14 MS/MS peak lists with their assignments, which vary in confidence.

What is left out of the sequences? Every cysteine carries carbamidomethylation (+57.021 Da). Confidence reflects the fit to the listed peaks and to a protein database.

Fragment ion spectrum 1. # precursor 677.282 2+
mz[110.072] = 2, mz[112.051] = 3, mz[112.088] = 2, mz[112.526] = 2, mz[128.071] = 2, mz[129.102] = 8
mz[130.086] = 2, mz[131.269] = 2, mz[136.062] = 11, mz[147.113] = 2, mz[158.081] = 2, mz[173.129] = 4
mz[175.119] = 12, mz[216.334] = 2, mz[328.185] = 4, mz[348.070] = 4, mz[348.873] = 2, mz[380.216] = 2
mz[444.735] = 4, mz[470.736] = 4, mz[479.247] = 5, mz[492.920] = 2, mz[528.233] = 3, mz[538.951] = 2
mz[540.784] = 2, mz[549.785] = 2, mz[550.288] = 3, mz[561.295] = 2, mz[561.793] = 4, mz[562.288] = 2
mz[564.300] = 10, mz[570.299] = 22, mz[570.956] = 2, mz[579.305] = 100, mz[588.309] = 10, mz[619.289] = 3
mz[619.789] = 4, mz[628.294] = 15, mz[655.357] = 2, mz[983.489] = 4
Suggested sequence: none found

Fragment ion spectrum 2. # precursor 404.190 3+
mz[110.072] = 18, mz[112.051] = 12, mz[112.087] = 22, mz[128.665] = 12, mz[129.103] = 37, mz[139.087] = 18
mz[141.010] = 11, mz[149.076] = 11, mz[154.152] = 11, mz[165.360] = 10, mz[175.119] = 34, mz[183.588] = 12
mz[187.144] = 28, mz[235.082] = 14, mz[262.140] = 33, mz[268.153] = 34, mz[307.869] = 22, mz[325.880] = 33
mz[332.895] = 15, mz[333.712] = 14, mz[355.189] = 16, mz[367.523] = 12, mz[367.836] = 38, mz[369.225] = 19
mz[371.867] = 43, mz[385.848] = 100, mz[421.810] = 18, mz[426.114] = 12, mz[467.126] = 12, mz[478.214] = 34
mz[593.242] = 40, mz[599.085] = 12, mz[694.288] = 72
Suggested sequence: no confident match

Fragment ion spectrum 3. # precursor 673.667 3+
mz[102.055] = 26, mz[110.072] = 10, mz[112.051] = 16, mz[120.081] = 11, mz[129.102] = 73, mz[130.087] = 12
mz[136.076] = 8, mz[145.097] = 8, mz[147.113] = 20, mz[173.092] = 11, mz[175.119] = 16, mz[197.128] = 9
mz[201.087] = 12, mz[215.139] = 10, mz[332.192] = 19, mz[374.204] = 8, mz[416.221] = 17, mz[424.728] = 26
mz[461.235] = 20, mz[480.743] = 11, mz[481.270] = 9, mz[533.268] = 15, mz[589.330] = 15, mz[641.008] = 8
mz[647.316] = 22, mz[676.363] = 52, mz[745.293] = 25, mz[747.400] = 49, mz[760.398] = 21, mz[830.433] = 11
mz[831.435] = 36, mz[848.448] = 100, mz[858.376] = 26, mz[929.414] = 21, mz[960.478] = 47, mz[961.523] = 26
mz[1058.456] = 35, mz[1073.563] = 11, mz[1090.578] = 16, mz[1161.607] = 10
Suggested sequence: KTGS[Phospho]YGALAEITASKEGQK (60%) / KT[Phospho]GSYGALAEITASKEGQK (40%)
Protein match: Protein phosphatase 1 regulatory subunit 12A (PPP1R12A, O14974)
Annotated peaks, taking the likeliest candidate: 848.448 [y8], 129.102 [y1-H2O], 676.363 [y6], 747.400 [y7], 960.478 [b10-H3PO4], 831.435 [b9-H3PO4], 1058.456 [b10], 102.055 [E immonium], 424.728 [y8 2+], 858.376 [b8], 745.293 [b7], 647.316 [b7-H3PO4], 760.398 [b8-H3PO4], 929.414 [b9], 147.113 [y1], 461.235 [y4], 332.192 [y3], 416.221 [b9-H3PO4 2+], 1090.578 [y10], 589.330 [y5], 201.087 [internal AE], 130.087 [y1-NH3], 830.433 [y8-H2O], 173.092 [internal TA], 1073.563 [b11-H3PO4], 480.743 [b10-H3PO4 2+], 215.139 [internal IT], 1161.607 [y11], 481.270 [y9 2+], 197.128 [internal IT-H2O], 374.204 [y7 2+], 145.097 [internal TA-CO], 136.076 [Y immonium], 641.008 [p-H3PO4 3+]

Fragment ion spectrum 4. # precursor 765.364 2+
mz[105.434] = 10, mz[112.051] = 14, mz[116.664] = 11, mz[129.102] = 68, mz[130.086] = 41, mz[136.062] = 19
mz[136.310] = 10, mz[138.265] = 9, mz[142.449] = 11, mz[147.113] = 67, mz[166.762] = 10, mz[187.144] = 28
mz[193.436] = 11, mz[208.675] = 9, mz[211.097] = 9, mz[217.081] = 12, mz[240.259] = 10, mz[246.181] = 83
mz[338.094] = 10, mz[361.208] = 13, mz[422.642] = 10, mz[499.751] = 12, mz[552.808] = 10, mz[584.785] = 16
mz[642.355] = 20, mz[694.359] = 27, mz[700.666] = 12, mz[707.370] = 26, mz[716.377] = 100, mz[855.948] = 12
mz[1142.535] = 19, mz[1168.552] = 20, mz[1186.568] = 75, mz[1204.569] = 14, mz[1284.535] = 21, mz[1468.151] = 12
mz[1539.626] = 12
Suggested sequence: not identified

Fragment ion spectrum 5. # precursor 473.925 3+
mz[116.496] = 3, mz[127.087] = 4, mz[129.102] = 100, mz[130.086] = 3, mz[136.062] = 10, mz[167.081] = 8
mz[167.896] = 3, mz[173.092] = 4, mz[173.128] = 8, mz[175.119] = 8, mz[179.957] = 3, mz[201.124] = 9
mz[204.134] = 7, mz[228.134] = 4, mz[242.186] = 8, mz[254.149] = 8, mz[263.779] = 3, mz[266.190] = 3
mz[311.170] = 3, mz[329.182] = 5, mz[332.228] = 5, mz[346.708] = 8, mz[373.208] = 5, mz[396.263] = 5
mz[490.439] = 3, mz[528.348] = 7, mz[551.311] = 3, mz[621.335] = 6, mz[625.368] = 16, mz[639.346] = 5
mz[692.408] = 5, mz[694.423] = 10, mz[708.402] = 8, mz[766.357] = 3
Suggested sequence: unassigned

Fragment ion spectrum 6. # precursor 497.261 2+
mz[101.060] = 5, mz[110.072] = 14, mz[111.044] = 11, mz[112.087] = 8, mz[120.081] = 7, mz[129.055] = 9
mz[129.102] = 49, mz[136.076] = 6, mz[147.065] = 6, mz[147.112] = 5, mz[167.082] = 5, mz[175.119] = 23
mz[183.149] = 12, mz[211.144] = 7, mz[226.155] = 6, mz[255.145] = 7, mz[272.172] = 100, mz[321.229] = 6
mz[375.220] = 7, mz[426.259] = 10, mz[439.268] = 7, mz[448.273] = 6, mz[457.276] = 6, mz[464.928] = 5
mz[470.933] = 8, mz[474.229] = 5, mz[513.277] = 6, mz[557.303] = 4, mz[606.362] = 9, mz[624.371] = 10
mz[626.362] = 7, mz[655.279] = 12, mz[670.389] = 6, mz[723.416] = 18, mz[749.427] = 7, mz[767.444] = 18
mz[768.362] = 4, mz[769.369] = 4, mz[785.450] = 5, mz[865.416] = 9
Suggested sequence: KPLTTT[Phospho]PR (80%) / KPLT[Phospho]TTPR (10%) / KPLTT[Phospho]TPR (5%)
Protein match: Ribosomal RNA processing protein 1 homolog B (RRP1B, Q14684)
Annotated peaks, taking the likeliest candidate: 272.172 [y2], 175.119 [y1], 767.444 [y7-H3PO4], 655.279 [y5], 183.149 [internal PL-CO], 624.371 [b6-H3PO4], 865.416 [y7], 112.087 [R-NH3 immonium], 211.144 [internal PL], 255.145 [y2-NH3], 670.389 [y6-H3PO4], 321.229 [b3-H2O], 448.273 [p-H3PO4 2+], 226.155 [b2], 557.303 [y5-H3PO4], 768.362 [y6]

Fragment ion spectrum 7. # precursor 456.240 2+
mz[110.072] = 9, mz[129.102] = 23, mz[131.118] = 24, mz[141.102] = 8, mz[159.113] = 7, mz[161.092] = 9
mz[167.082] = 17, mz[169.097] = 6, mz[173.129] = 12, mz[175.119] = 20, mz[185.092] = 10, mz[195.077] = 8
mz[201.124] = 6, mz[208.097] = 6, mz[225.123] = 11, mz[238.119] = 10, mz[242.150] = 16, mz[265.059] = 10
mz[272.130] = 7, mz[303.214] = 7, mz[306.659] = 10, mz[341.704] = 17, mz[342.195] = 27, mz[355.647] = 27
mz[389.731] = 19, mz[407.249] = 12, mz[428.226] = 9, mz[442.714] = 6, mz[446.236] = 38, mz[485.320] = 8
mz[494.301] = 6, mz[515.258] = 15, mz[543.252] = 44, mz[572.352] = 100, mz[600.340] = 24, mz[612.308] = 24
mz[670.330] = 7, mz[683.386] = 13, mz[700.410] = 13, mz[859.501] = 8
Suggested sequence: LQS[Phospho]LSKR (90%)
Annotated peaks: 572.352 [y5-H3PO4], 175.119 [y1], 242.150 [b2], 700.410 [y6-H3PO4], 407.249 [p-H3PO4 2+], 225.123 [b2-NH3], 485.320 [y4-H2O], 303.214 [y2], 670.330 [y5]

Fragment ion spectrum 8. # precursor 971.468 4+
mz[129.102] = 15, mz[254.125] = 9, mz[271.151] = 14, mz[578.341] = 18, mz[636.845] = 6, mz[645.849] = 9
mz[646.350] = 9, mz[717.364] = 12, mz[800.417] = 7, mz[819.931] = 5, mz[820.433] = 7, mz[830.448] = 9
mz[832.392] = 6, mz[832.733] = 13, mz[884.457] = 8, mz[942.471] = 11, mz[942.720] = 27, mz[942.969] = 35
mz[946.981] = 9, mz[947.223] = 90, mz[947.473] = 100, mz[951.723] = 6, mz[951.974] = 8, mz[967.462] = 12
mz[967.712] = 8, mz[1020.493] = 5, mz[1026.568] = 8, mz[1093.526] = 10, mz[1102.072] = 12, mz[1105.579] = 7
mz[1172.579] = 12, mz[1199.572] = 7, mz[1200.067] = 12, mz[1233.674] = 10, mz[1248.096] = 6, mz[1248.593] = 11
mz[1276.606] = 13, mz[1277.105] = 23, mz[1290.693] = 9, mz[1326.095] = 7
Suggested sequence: unassigned

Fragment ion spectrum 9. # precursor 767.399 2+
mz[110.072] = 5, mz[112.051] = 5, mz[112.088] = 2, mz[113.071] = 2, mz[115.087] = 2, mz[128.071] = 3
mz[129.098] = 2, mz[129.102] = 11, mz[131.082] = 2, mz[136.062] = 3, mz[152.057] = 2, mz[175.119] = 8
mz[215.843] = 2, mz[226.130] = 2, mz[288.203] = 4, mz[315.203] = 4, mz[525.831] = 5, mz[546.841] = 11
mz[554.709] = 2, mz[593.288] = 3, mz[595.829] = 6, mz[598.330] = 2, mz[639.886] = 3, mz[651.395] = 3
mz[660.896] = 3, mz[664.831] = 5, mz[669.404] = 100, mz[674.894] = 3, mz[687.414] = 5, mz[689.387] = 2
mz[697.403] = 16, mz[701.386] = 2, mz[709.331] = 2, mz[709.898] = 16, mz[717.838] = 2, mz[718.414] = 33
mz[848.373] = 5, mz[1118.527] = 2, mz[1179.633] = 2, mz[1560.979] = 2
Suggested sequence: not identified

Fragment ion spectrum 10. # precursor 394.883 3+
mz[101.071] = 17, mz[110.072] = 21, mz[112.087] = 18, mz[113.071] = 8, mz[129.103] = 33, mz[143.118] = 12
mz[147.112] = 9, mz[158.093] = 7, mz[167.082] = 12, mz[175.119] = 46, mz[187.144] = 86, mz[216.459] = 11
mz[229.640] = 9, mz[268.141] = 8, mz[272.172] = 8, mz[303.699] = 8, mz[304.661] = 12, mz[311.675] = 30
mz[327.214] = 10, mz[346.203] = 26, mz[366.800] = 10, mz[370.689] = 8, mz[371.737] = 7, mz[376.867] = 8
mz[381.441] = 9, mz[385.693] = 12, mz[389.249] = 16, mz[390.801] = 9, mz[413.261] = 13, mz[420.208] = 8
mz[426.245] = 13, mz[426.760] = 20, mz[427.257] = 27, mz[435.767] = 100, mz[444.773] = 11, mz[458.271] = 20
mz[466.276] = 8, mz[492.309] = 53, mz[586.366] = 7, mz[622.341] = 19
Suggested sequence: TLQRKS[Phospho]ITR (90%) / TLQRKSIT[Phospho]R (5%)
Protein match: Ras-associated and pleckstrin homology domains-containing protein 1 (RAPH1, Q70E73)
Annotated peaks, taking the likeliest candidate: 435.767 [y7-H3PO4 2+], 187.144 [a2], 492.309 [y8-H3PO4 2+], 175.119 [y1], 458.271 [y4-H3PO4], 112.087 [R-NH3 immonium], 101.071 [Q immonium], 389.249 [y3], 413.261 [internal QRK], 229.640 [y4-H3PO4 2+], 586.366 [y5-H3PO4], 371.737 [y6-H3PO4 2+], 158.093 [y1-NH3]

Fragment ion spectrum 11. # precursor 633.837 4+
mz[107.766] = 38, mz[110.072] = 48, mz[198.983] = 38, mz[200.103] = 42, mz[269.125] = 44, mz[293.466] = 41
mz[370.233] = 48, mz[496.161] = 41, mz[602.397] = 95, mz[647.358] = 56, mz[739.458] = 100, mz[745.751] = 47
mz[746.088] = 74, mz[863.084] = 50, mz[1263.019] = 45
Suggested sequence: none found

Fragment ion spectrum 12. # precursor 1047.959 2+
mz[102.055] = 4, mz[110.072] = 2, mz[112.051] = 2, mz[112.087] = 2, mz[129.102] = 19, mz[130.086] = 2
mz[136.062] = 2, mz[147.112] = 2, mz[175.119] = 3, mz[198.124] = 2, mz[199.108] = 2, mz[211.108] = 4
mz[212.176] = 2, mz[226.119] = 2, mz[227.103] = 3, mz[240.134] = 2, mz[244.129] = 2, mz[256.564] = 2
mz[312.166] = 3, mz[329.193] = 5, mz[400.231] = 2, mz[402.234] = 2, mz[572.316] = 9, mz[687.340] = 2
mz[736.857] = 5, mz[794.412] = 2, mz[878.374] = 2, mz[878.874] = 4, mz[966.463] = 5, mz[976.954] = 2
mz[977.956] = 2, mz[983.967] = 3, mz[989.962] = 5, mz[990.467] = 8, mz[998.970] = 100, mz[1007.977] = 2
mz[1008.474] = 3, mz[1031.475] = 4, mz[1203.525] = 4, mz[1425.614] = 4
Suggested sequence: no peptide assigned

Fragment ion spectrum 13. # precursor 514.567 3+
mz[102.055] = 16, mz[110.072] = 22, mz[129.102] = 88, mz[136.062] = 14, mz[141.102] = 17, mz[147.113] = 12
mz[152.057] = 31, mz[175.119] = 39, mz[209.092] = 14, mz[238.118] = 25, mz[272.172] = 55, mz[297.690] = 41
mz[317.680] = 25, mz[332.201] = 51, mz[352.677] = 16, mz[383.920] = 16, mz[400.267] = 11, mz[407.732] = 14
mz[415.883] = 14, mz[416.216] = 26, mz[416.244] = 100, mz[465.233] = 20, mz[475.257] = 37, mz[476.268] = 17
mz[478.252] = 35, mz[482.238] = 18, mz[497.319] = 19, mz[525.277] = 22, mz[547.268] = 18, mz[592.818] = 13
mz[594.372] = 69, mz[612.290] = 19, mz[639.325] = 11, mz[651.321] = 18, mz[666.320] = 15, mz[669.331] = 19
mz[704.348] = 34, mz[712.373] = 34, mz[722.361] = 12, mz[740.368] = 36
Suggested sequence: unidentified

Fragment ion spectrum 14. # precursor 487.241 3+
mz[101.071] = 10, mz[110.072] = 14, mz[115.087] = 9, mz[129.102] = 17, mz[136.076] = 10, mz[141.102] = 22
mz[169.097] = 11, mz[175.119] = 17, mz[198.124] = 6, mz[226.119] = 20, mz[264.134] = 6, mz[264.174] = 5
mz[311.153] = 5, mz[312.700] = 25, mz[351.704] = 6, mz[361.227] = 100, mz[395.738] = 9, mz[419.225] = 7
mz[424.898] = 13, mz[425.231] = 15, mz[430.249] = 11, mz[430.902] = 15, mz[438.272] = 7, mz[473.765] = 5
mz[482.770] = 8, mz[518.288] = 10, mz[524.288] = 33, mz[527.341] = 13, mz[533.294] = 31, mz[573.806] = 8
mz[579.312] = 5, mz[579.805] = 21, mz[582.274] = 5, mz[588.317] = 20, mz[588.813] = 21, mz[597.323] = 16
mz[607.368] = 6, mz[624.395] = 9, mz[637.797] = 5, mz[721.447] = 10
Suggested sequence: APQTSSS[Phospho]PPPVRR (90%)
Protein match: Serine/arginine repetitive matrix protein 1 (SRRM1, Q8IYB3)
Annotated peaks: 361.227 [y6 2+], 533.294 [y10-H3PO4 2+], 312.700 [y5 2+], 141.102 [a2], 226.119 [internal PQ], 175.119 [y1], 597.323 [y11-H3PO4 2+], 527.341 [y4], 169.097 [b2], 101.071 [Q immonium], 721.447 [y6], 395.738 [y7-H3PO4 2+], 624.395 [y5], 482.770 [y9-H3PO4 2+], 198.124 [internal PQ-CO], 607.368 [y5-NH3], 264.174 [y4 2+], 637.797 [y11-NH3 2+]

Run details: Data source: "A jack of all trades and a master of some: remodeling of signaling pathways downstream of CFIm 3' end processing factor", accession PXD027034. Biological source: Homo sapiens. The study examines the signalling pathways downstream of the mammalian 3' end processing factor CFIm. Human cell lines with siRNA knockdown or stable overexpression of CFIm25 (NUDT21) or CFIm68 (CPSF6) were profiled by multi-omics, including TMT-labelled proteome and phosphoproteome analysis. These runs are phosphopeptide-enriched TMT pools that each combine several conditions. Acquired on Q Exactive HF.